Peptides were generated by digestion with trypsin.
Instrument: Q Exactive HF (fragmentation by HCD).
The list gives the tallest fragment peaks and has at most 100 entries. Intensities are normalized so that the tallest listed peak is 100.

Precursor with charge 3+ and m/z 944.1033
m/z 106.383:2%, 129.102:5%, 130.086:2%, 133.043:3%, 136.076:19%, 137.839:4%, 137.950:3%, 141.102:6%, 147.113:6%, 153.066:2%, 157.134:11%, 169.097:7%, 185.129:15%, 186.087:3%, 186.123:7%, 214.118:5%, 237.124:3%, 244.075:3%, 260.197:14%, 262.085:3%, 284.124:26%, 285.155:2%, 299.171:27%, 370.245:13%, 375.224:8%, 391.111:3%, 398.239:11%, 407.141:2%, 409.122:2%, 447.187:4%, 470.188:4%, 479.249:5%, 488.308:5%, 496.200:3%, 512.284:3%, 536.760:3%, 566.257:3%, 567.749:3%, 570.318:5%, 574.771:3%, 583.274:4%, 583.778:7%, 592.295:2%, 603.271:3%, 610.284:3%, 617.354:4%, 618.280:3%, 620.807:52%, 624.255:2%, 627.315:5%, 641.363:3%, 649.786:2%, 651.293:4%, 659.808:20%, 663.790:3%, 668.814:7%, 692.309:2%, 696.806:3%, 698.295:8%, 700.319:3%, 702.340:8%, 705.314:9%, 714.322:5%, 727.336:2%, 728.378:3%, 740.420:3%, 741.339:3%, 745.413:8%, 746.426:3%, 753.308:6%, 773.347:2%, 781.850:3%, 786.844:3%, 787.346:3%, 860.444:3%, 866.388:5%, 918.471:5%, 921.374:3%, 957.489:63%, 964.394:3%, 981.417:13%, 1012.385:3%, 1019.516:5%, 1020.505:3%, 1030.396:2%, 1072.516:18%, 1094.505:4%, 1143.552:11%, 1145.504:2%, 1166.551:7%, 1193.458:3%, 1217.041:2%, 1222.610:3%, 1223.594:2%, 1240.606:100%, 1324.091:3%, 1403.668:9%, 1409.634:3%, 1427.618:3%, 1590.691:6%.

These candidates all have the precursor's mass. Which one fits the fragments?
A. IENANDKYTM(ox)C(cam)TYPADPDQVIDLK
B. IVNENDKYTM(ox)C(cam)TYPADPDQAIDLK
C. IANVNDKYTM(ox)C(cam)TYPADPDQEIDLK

C. Match counts for b and y ions: 4 for A, 4 for B and 30 for C.

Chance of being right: 99%
Peak assignments: 129.102 y1-H2O+, 130.086 y1-NH3+, 133.043 imm. C(cam), 136.076 imm. Y, 141.102 internal PA-CO, 147.113 y1+, 157.134 a2+, 169.097 internal PA, 185.129 b2+, 186.087 internal AN, 186.123 internal NV-CO, 214.118 internal NV, 244.075 internal C(cam)T-H2O, 260.197 y2+, 262.085 internal C(cam)T, 284.124 internal PAD, 285.155 internal ANV, 299.171 b3+, 370.245 a4+, 375.224 y3+, 391.111 internal TM(ox)C(cam)-H2O, 398.239 b4+, 409.122 internal TM(ox)C(cam), 447.187 internal YPAD, 470.188 internal PDQE, 479.249 y8++, 488.308 y4+, 496.200 internal PADPD, 512.284 b5+, 536.760 y9++, 574.771 b10-H2O++, 583.274 internal PDQEI, 583.778 b10++, 610.284 b6-NH3+, 617.354 y5+, 620.807 y11++, 627.315 b6+, 663.790 b11++, 698.295 internal PDQEID, 702.340 y12++, 705.314 b12-H2O++, 714.322 b12++, 728.378 y6-NH3+, 745.413 y6+, 786.844 b13-H2O++, 787.346 b13-NH3++, 860.444 y7+, 918.471 b8+, 957.489 y8+, 1019.516 b9+, 1072.516 y9+, 1143.552 y10+, 1166.551 b10+, 1217.041 y20++, 1240.606 y11+, 1403.668 y12+, 1409.634 b12-H2O+, 1427.618 b12+, 1590.691 b13+